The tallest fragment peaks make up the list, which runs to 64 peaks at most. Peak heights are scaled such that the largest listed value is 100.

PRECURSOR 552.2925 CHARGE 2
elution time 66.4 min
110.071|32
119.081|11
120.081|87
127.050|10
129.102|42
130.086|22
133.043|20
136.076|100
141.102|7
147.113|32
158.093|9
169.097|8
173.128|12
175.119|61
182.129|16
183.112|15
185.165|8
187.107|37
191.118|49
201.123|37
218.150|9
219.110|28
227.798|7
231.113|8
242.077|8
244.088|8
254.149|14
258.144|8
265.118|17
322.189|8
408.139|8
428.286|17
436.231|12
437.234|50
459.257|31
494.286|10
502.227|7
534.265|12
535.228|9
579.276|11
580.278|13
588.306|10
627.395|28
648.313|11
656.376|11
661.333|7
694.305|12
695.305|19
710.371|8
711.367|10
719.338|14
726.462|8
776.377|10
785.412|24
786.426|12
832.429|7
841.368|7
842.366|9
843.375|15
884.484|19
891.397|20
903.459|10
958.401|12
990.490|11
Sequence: ISALMEPSQK, very high, 99%
Modifications: none
Chemical formula: C47H82N12O16S
Calculated monoisotopic mass: 1102.5692 Da
Protein match: Tensin-3 (Tns3, Q5SSZ5)
Location: 148-157
Precursor neutral mass: 1102.570 Da
Residues the ladder does not order: M5-E6, P7-Q9
Interpreted peaks:
129.102  y1-H2O
130.086  y1-NH3
147.113  y1
173.128  a2
183.112  b2-H2O
201.123  b2
254.149  b3-H2O
258.144  y2-NH3
459.257  y4
719.338  y6
832.429  y7
903.459  y8
990.490  y9

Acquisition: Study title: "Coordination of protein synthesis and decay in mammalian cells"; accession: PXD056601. Sample origin: Mus musculus. The proteins underwent trypsin digestion. MS instrument: Orbitrap Exploris 480 | fragmentation: HCD.